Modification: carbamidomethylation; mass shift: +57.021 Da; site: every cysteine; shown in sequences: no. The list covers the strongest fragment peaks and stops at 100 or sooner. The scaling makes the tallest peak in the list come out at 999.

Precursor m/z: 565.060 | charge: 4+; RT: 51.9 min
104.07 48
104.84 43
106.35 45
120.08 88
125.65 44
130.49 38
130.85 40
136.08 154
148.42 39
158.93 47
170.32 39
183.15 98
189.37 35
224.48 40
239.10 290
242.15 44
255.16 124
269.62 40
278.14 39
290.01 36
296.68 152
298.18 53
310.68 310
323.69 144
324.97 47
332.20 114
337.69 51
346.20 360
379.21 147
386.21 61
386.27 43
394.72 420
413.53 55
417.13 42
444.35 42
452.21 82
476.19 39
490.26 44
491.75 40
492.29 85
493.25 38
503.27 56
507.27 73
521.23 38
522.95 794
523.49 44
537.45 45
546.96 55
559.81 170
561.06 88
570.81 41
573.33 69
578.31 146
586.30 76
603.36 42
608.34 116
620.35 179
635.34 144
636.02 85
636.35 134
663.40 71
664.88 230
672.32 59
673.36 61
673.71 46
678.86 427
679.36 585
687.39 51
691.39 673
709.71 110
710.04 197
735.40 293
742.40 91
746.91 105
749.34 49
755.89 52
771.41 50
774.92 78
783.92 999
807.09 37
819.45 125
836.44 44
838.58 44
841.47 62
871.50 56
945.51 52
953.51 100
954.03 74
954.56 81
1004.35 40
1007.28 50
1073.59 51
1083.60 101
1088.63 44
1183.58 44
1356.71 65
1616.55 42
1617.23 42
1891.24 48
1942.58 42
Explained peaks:
immonium Y: 136.08
y_2: 239.10
b_2: 242.15
int(PLS): 298.18
b_5++: 310.68
b_6-NH3++: 337.69
b_6++: 346.20
b_3: 379.21
b_7-NH3++: 386.21
b_7++: 394.72
b_4: 492.29
int(QHIQ): 507.27
y_13+++: 522.95
y_5: 586.30
b_5: 620.35
y_10++: 635.34
b_16+++: 636.02
b_17+++: 673.71
y_11++: 678.86
y_11++ M+1: 679.36
b_6: 691.39
y_12++: 735.40
y_6: 742.40
b_7-NH3: 771.41
y_13-H2O++: 774.92
y_13++: 783.92
y_14++: 819.45
y_7: 841.47
b_16++: 953.51
y_8: 954.56
y_9: 1083.60
y_11: 1356.71
Peptide: LQHIQAPLSWELVRPHIYG - near certain, 99%
Mods: none
Molecular formula: C106H161N29O26
Calculated monoisotopic mass: 2256.2168 Da
Explained intensity: 61%
Source protein: Thiol S-methyltransferase TMT1A (TMT1A, Q9H8H3)
Location: 222-240
Residues the ladder does not order: L1-Q2, P15-H16, Y18-G19

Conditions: The analysed material came from Homo sapiens. Sample conditions: clinical group: histologically normal; time: adult; material: liver; extract: SDS-PAGE gel protein fractionation; method: gel fractionation, LTQ Orbitrap Velos; fraction: 10. The fragments were produced by HCD.